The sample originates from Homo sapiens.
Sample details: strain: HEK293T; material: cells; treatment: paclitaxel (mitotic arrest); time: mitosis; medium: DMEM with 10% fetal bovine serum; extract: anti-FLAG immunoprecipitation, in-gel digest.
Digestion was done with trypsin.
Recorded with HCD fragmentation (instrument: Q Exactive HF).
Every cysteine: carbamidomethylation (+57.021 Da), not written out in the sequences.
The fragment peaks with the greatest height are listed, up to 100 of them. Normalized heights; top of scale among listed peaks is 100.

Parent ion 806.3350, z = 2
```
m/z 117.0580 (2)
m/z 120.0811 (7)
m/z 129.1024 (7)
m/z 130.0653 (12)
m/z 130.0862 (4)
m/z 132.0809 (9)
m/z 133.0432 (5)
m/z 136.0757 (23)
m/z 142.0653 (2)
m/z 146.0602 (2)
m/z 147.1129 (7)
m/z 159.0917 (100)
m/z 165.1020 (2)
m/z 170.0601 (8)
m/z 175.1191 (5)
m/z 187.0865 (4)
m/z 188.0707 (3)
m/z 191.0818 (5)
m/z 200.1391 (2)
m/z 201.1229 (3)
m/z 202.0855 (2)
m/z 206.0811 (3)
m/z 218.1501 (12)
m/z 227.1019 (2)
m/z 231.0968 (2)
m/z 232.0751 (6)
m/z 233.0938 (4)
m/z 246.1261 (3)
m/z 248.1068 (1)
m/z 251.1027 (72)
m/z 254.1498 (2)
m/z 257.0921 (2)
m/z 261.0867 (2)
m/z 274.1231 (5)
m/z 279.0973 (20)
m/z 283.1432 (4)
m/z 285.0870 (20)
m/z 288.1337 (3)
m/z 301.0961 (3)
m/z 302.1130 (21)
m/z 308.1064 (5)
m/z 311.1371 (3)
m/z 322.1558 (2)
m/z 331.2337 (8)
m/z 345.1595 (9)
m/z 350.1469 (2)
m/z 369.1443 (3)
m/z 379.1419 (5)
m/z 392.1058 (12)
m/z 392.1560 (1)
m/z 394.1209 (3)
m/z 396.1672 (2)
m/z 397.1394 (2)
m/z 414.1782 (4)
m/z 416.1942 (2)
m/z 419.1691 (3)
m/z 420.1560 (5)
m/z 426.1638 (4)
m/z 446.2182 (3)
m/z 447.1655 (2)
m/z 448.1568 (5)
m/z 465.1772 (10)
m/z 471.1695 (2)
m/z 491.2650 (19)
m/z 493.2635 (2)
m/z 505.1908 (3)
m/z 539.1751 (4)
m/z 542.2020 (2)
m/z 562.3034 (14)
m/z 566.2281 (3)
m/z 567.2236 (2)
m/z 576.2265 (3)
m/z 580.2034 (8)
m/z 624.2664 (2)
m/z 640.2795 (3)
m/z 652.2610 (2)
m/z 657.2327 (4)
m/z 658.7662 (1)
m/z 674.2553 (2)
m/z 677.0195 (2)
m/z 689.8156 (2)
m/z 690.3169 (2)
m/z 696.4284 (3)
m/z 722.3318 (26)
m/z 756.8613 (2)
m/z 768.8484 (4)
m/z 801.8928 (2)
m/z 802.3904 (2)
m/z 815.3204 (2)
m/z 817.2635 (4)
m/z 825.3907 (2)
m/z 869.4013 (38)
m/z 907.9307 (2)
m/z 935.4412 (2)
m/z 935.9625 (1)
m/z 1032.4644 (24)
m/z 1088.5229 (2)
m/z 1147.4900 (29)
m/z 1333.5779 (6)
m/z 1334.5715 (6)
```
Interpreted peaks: 147.1129: y1, 218.1501: y2, 331.2337: y3, 491.2650: y4, 562.3034: y5, 722.3318: y6, 869.4013: y7, 1032.4644: y8, 1147.4900: y9, 1333.5779: y10, 279.0973: b2, 465.1772: b3, 580.2034: b4, 129.1024: y1-H2O, 130.0862: y1-NH3, 200.1391: y2-H2O, 201.1229: y2-NH3, 261.0867: b2-H2O, 447.1655: b3-H2O, 251.1027: a2, 232.0751: internal CA, 246.1261: internal CL-CO, 274.1231: internal CL, 283.1432: internal YF-CO, 302.1130: internal WD, 308.1064: internal FC, 311.1371: internal YF, 345.1595: internal ACL, 379.1419: internal FCA, 392.1058: internal CAC, 416.1942: internal ACLA, 426.1638: internal DYF, 471.1695: internal YFC, 505.1908: internal CACL, 539.1751: internal FCAC, 120.0811: imm F, 133.0432: imm C(cam), 136.0757: imm Y, 159.0917: imm W, 1334.5715: y10 iso1
Leading candidate: DYWDYFCACLAK (0.99)
Modifications: only the fixed ones
Monoisotopic mass: 1610.6534 Da
Explained intensity: 74%
Cleavages seen: 10 of 11
Measured neutral mass: 1610.655 Da
Order not fixed by the main ion series: D1-Y2